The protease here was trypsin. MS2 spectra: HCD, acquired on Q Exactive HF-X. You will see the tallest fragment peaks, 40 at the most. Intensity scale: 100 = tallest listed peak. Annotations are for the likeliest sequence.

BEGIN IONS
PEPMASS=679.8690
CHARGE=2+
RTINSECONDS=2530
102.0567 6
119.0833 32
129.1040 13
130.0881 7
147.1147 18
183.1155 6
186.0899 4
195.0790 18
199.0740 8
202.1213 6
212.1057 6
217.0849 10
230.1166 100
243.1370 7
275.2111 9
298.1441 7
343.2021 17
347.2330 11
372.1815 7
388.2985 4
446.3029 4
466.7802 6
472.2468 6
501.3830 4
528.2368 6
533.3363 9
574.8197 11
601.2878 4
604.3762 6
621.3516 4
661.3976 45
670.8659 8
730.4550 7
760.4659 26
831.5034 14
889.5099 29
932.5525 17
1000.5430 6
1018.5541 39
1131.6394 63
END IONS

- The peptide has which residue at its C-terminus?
  Lysine, written K.

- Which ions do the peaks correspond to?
    102.0567 imm(E)
  129.1040 y(1)-H2O
  130.0881 y(1)-NH3
  147.1147 y(1)
  183.1155 a(2)
  275.2111 y(2)
  298.1441 b(3)
  388.2985 y(3)
  466.7802 y(8)²⁺
  501.3830 y(4)
  528.2368 b(5)
  574.8197 y(10)²⁺
  670.8659 precursor-H2O²⁺
  730.4550 y(6)
  831.5034 y(7)
  932.5525 y(8)

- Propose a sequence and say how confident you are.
  - [Gln->pyro-Glu]-QVSETTNDLLKK	99%

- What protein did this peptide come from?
  Toxic anion resistance protein (CKN69_12055, A0A2R8A1V5, Carnobacterium divergens), residues 316 to 327; number of other genes with the same peptide: 2.